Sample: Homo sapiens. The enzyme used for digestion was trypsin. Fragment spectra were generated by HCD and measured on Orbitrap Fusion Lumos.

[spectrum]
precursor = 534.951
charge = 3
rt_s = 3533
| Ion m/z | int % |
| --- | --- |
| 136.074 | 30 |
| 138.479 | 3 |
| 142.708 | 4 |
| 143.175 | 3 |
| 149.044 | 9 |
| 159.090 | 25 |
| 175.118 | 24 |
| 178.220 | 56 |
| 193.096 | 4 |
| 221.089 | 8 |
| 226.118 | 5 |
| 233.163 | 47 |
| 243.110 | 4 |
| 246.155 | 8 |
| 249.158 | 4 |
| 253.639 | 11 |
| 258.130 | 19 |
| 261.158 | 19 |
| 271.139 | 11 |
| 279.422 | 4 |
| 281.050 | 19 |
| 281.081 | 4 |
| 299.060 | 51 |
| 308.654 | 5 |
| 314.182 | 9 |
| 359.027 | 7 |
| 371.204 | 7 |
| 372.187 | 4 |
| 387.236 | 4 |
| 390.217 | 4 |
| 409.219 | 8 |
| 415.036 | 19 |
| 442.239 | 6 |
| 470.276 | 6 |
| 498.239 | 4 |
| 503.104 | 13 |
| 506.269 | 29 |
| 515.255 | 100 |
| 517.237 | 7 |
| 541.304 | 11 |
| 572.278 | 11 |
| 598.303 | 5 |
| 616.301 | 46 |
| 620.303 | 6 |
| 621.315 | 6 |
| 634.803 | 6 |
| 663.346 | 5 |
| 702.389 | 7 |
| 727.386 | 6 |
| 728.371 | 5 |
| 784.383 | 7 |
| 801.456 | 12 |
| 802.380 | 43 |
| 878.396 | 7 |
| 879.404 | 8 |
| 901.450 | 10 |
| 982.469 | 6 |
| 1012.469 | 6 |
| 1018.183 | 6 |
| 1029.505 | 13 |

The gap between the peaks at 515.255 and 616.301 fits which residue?
For a gap of 101.046, the match is threonine (T), with residue mass 101.048.

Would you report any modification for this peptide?
Yes. To be listed: a diglycine remnant of ubiquitin on K4.

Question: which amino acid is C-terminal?
Arginine, R.

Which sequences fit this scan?
1. FLAK[+114.0429]QVWTPQDR (confidence 99%)

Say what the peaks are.
y(1) at 175.118; y(4) at 515.255; y(4)^2 at 258.130; y(5) at 616.301; y(5)^2 at 308.654; y(6) at 802.380; y(7) at 901.450; y(8) at 1029.505; b(2) at 261.158; b(5) at 702.389; b(6) at 801.456; b(3)-18 at 314.182; a(2) at 233.163; int(PQ) at 226.118; int(K[+114.0429]Q) at 371.204; int(AK[+114.0429]Q) at 442.239; int(AK[+114.0429]QV) at 541.304; immonium W at 159.090

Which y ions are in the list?
y1, y4, y5, y6, y7 and y8.

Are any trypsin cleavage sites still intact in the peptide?
No missed cleavages.

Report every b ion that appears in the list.
b2, b5 and b6.

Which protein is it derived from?
Midasin (MDN1, Q9NU22), residues 30 to 41.